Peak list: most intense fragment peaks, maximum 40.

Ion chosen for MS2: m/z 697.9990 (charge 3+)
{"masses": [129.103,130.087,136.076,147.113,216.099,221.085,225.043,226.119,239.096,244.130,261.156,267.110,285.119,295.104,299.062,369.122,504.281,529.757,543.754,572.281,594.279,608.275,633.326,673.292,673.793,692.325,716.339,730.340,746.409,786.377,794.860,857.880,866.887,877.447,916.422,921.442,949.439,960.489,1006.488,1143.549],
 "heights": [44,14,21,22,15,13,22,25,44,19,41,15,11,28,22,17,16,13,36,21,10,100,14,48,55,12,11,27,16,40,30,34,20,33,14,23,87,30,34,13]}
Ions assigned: 129.10 [y1-18]; 130.09 [y1-17]; 136.08 [imm. Y]; 147.11 [y1]; 244.13 [y2-17]; 261.16 [y2]; 267.11 [int HE]; 504.28 [y5]; 543.75 [b9^2+]; 572.28 [y10^2+]; 608.28 [b10^2+]; 633.33 [y6]; 673.29 [b6]; 673.79 [b11^2+]; 692.33 [precursor-17^3+]; 730.34 [b12^2+]; 746.41 [y7]; 786.38 [b7]; 794.86 [b13^2+]; 857.88 [b15-18^2+]; 866.89 [b15^2+]; 877.45 [y8]; 916.42 [b16^2+]; 921.44 [a8]; 949.44 [b8]; 1006.49 [y9]; 1143.55 [y10]
Peptide call: TREGNDLYHEMIESGVNK (prob. 0.99)
Molecular formula: C87H138N26O32S
Theoretical neutral mass: 2090.9691 Da
Precursor mass error: +2.9 ppm
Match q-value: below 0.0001
Species: Brucella abortus
Order not fixed by the main ion series: T1-D6, S14-G15

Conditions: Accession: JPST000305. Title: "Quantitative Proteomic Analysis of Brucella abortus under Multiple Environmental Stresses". Source species: Brucella abortus. Conditions of this sample: strain: 104-M; material: cells. Protease for the digest: trypsin. The mass spectrometer used for acquisition was Q Exactive.